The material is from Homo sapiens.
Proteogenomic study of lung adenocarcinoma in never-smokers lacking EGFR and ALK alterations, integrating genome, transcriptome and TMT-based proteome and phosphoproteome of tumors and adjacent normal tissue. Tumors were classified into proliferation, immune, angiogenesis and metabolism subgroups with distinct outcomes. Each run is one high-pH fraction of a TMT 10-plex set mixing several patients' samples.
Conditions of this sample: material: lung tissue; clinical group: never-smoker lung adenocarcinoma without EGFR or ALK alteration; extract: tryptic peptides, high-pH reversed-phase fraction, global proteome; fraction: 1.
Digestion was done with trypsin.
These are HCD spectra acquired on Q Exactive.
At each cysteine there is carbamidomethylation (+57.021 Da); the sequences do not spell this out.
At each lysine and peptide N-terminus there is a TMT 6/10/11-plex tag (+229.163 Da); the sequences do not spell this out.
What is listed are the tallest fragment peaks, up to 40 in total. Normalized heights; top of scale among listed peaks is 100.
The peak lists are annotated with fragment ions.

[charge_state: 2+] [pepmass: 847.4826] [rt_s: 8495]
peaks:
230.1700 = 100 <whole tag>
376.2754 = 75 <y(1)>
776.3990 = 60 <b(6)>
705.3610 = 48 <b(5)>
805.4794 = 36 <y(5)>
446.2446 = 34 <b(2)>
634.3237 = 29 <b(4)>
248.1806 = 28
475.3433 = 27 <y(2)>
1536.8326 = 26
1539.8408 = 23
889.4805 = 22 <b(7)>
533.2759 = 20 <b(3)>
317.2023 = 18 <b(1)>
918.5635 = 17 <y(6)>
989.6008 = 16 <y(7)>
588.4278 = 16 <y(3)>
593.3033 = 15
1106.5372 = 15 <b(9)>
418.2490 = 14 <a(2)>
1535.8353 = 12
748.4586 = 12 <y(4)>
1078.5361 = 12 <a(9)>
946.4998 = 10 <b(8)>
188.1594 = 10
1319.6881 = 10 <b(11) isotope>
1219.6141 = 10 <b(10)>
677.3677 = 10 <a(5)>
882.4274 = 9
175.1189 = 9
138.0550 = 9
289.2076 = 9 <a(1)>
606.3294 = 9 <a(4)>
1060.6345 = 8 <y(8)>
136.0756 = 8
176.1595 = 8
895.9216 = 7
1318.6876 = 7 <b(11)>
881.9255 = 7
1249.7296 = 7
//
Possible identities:
- SESTAALGCLVK, very strong, 99%
Formula: C67[13C]8H130N16[15N]2O23S; Monoisotopic mass: 1692.9486 Da; Explained intensity: 78%; Termini: one end was not made by the enzyme; Order taken from the database: none